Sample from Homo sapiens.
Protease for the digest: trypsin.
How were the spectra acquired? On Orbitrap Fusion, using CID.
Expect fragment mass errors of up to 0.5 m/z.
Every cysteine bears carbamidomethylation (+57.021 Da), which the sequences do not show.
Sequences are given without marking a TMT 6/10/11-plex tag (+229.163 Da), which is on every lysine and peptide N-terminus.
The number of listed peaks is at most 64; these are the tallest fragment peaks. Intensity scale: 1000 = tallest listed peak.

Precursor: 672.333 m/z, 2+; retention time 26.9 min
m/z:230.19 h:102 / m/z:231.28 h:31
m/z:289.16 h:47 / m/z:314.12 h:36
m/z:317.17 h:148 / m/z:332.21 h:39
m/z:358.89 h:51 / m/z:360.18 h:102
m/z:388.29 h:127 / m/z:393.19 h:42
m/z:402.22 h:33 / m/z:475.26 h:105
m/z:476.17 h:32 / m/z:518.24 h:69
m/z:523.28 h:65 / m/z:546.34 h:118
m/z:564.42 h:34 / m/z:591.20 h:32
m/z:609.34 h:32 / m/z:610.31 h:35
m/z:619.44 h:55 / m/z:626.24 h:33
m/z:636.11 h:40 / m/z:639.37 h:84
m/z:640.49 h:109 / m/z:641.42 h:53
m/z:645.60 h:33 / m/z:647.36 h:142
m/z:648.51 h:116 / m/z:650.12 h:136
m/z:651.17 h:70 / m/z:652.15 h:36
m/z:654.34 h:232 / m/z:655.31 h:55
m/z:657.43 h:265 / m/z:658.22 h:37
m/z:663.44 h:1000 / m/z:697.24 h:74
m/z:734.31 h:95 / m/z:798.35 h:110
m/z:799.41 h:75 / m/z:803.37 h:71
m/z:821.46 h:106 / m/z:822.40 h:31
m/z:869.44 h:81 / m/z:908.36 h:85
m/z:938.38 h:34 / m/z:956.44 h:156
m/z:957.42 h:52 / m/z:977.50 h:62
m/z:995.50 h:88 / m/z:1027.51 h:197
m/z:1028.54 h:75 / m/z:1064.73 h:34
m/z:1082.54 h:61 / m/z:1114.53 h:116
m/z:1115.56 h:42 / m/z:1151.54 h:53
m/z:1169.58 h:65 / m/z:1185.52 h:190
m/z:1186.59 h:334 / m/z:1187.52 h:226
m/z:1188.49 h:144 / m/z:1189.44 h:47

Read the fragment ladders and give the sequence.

The precursor is at m/z 672.333, its charge is 2+, and its neutral mass is 1342.651 Da.

y series read C-terminus first; origin at water plus a proton (19.018):
y? 523.28: +504.26 = a gap, perhaps F + K(+229.16), or K(+229.16) + M(+15.99)
y? 610.31: +87.03 = S
y? 697.24: +86.93 = S
y? 798.35: +101.11 = T
y? 869.44: +71.09 = A
y? 956.44: +87.00 = S
y? 1027.51: +71.07 = A
Last y -> MH+ (whole peptide): 316.15 = S with the terminal +229.16

b ladder (N-terminus first), start = proton (1.007):
b1 317.17: +316.16 = S with the terminal +229.16
b2 388.29: +71.12 = A
b3 475.26: +86.97 = S
b4 546.34: +71.08 = A
b5 647.36: +101.02 = T
b6 734.31: +86.95 = S
b7 821.46: +87.15 = S
b8 908.36: +86.90 = S
b9 995.50: +87.14 = S
b10 1082.54: +87.04 = S
b11 1169.58: +87.04 = S
From the last b ion to the whole peptide (MH+, less water): 156.07 = R

The peptide SASATSSSSSSR is the match, with a theoretical mass of 1342.653 Da.

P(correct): 99%
Peak identities: 289.16 a1; 317.17 b1; 332.21 y3-NH3; 360.18 a2; 388.29 b2; 475.26 b3; 476.17 b3 13C; 518.24 a4; 523.28 y5; 546.34 b4; 610.31 y6; 619.44 a5; 647.36 b5; 663.44 prec-H2O++; 697.24 y7; 734.31 b6; 798.35 y8; 803.37 b7-H2O; 821.46 b7; 822.40 b7 13C; 869.44 y9; 908.36 b8; 938.38 y10-H2O; 956.44 y10; 957.42 y10 13C; 977.50 b9-H2O; 995.50 b9; 1027.51 y11; 1028.54 y11 13C; 1082.54 b10; 1151.54 b11-H2O; 1169.58 b11